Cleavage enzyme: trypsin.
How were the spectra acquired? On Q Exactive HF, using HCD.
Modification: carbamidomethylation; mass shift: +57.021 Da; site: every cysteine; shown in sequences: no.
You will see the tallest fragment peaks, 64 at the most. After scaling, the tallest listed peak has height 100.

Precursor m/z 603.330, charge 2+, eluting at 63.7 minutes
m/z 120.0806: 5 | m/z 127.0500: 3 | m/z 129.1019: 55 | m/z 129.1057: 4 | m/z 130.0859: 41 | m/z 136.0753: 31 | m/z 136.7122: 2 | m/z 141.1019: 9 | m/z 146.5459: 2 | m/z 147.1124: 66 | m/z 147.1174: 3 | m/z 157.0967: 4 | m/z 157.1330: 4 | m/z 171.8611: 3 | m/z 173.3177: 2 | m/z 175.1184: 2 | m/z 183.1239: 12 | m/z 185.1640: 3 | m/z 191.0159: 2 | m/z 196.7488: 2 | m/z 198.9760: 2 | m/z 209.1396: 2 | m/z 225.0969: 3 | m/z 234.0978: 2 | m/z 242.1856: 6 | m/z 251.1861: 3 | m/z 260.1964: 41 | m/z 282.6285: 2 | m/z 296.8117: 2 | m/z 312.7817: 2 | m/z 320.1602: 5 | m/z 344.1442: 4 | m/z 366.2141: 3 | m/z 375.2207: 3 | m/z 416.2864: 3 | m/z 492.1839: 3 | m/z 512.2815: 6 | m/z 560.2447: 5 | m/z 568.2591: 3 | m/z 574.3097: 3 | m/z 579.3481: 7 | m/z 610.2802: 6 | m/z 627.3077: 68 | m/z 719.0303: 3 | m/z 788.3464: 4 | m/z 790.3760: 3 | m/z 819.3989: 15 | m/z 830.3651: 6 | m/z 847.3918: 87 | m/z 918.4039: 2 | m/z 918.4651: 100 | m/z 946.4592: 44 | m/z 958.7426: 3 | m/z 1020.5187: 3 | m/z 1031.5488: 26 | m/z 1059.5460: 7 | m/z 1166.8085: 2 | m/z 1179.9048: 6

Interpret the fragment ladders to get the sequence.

The precursor is at m/z 603.330, its charge is 2+, and its neutral mass is 1204.645 Da.

y-ion ladder, read starting at the C-terminus, from H2O plus a proton (19.018):
y1 147.1124: +128.0946 = K
y2 260.1964: +113.0840 = L/I
y 416.2864: +156.0900 = a gap that fits R, or G + V (order open)
y 579.3481: +163.0617 = Y
Last y ion to MH+: 626.30 = a gap, left open

b ladder from the N-terminus, baseline proton = 1.007:
b1 183.1239: +182.1166 = R with the terminal +26.02
b 512.2815: +329.1576 = a gap, left open
b 627.3077: +115.0262 = D
b 790.3760: +163.0683 = Y
b 847.3918: +57.0158 = G
b 946.4592: +99.0674 = V
b 1059.5460: +113.0868 = L/I
(MH+ - H2O) less the final b ion: 128.10 = K

Putting the steps together: (+26.02)-R{329.1576}DYGVLK. This is not a full sequence. Each L may be isoleucine.

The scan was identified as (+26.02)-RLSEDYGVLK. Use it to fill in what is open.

Gap 329.1576 -> LSE (329.159)
The peptide's calculated mass is 1204.645 Da.

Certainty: highly likely, 85%
Labelled peaks: 129.1019 y1-H2O, 130.0859 y1-NH3, 136.0753 imm Y, 147.1124 y1, 157.0967 int GV, 183.1239 b1, 242.1856 y2-H2O, 260.1964 y2, 320.1602 int YGV, 366.2141 b3-NH3, 416.2864 y4, 512.2815 b4, 579.3481 y5, 610.2802 b5-NH3, 627.3077 b5, 790.3760 b6, 819.3989 a7, 830.3651 b7-NH3, 847.3918 b7, 918.4651 a8, 946.4592 b8, 1031.5488 a9, 1059.5460 b9